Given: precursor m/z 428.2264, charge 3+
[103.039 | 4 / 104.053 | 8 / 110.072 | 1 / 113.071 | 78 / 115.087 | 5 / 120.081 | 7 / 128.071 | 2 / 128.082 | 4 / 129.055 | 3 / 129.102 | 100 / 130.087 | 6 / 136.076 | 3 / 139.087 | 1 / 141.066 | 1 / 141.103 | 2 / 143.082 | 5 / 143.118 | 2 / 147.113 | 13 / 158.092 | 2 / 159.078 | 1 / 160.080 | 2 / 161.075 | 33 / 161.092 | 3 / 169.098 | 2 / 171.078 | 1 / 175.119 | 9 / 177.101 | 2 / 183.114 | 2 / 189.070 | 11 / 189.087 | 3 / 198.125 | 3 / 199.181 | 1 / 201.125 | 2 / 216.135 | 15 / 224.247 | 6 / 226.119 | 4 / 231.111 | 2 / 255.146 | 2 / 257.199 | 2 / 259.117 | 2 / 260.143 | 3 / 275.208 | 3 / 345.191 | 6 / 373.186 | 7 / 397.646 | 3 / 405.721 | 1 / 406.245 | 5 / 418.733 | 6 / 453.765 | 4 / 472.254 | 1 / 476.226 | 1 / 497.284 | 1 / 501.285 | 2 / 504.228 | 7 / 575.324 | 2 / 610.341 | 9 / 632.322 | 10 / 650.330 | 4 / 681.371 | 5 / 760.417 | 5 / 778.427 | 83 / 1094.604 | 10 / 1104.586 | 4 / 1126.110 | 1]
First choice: GMTSKPAGFMKK
Match confidence: near certain
Lower-ranked matches: nothing close
Formula: C56H95N15O15S2
Calculated mass: 1281.6573 Da
Precursor mass error: +0.0 ppm
Species: Saccharomyces cerevisiae
Precursor neutral mass: 1281.657 Da
Peak assignments:
- 104.053: Imm-M
- 120.081: Imm-F
- 129.102: y1-H2O
- 130.087: y1-NH3
- 147.113: y1
- 161.075: a2
- 189.070: b2
- 226.119: int(PAG)
- 257.199: y2-H2O
- 275.208: y2
- 373.186: int(PAGF)
- 406.245: y3
- 453.765: y8²⁺
- 497.284: y9²⁺
- 504.228: int(PAGFM)
- 610.341: y5
- 632.322: int(PAGFMK)
- 681.371: y6
- 778.427: y7
- 1094.604: y10

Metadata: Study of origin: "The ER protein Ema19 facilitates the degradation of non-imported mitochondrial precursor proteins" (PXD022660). Species listed for the study: Chlamydomonas reinhardtii and Saccharomyces cerevisiae. Sample details: material: cell lysate; medium: full medium with 2% glucose; extract: GFP-Trap co-immunoprecipitation, on-bead tryptic digest. For digestion, trypsin was used. Spectrometer: Q Exactive HF. Fragment peaks have been charge-reduced to 1+ wherever their charge could be determined.